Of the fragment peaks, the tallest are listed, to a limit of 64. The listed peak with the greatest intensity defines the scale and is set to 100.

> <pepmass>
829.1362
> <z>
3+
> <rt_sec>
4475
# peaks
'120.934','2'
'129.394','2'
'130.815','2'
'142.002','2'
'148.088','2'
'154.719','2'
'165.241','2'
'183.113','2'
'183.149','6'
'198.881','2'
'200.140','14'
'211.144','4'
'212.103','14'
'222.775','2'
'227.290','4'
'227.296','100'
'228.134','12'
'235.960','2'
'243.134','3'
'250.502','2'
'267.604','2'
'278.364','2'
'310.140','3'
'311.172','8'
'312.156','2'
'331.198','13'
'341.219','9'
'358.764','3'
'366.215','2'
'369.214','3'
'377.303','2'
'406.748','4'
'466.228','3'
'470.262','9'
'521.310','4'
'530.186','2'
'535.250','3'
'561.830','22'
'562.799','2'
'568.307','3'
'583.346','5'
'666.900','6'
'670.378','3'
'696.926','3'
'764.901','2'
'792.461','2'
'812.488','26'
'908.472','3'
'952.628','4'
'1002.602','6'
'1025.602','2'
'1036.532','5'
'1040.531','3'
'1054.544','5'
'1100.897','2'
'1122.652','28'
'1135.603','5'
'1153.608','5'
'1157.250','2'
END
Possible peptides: {"NLLEISGPETVPLPNVPSIALPSK": "good, 90%"}
Calculated mass: 2484.3839 Da
Intensity explained: 54%
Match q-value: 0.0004
Neutral mass: 2484.387 Da
Residues whose order the peaks leave open: N1-L2, G7-T10, P12-L13, N15-V16, P17-L21, P22-K24
Matched peaks: 183.15: int PL-CO; 200.14: a2; 211.14: int PL; 212.10: int PN; 228.13: b2; 243.13: int LE; 311.17: int PNV; 331.20: y3; 341.22: b3; 369.21: int PSIA; 406.75: y8^2; 470.26: b4; 521.31: int PLPNV; 561.83: y11^2; 583.35: b5; 666.90: y13^2; 670.38: b6; 812.49: y8; 1025.60: y10; 1036.53: b10-H2O; 1054.54: b10; 1122.65: y11; 1135.60: b11-H2O; 1153.61: b11

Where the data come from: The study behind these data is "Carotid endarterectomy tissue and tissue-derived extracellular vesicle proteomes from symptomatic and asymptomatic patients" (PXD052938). Species: Homo sapiens. Proteolysis was carried out with trypsin. Acquired on Orbitrap Exploris 480 with HCD.